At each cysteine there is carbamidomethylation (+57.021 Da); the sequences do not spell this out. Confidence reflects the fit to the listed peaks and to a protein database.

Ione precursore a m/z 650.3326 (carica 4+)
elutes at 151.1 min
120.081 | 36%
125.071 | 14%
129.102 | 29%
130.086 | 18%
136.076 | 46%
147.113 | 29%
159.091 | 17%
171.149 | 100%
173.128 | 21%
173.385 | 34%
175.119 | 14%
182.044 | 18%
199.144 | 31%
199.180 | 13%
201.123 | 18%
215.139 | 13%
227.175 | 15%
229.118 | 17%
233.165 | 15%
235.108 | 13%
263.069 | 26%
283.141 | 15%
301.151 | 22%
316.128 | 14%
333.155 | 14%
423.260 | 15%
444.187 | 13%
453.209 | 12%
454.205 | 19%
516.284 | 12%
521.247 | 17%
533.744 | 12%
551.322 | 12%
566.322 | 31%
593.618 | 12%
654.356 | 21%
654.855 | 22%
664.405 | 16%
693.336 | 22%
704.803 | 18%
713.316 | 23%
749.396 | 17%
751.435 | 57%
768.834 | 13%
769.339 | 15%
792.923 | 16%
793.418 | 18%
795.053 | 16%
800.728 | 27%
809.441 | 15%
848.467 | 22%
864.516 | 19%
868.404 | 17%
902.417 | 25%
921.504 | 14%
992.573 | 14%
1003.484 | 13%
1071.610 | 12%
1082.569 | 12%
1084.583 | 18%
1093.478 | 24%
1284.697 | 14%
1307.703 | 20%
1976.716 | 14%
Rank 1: VVGGEDARPHSWPW(diox)QISLQYLK (tentative, 40%)
Annotation:
- y1-H2O, 129.102
- y1-NH3, 130.086
- imm. Y, 136.076
- y1, 147.113
- imm. W, 159.091
- a2, 171.149
- b2, 199.144
- y3, 423.260
- internal PW(diox)Q, 444.187
- y4, 551.322
- y10++, 654.356
- y10++ isotope, 654.855
- y5, 664.405
- y6, 751.435
- y20+++, 800.728
- y7, 864.516
- y8, 992.573
- y10, 1307.703

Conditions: Recorded for this sample: organism: human gut microbiota; material: fecal microbes (stool). Protease for the digest: trypsin. Note that the data were acquired on Orbitrap Fusion with HCD fragmentation.